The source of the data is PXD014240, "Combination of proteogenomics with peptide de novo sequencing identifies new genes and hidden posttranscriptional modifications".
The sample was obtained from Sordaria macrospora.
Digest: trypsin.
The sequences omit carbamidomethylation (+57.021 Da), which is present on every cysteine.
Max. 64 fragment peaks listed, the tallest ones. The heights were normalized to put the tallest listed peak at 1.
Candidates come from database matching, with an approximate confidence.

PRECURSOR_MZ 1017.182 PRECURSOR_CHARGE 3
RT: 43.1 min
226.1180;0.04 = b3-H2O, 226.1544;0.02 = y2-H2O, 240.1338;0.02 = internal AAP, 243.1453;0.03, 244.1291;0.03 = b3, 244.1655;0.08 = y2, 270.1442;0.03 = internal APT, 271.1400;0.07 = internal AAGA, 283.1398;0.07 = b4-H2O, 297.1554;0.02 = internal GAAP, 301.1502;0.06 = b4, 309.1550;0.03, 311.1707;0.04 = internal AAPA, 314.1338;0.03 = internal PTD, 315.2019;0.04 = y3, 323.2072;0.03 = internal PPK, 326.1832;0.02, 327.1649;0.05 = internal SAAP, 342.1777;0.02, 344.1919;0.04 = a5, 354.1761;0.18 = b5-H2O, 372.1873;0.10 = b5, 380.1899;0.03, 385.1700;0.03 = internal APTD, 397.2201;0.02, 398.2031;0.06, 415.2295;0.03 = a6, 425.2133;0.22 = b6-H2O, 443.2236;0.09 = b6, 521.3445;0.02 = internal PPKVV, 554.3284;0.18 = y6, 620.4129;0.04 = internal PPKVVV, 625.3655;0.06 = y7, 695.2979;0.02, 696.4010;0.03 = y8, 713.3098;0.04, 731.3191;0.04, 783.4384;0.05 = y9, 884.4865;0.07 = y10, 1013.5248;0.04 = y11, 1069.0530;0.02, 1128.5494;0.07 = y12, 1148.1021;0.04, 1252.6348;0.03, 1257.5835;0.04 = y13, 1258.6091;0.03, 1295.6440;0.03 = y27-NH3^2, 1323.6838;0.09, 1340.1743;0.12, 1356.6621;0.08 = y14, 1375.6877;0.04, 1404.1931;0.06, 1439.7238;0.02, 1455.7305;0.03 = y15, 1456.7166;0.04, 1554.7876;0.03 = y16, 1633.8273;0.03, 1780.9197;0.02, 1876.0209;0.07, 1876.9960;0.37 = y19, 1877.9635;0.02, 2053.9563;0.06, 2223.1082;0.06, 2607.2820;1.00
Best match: TAAGAAPTDASTSAPPKVVVEDETSAAPAAAPK
Assignment confidence: firm
Modifications: none
Matched intensity: 54%
Bonds covered: 18 of 32
Protein: J domain-containing protein (SMACR_07415, A0A8S8ZLT3)
Protein positions: 155-187
Organism: Sordaria macrospora
Measured neutral mass: 3048.524 Da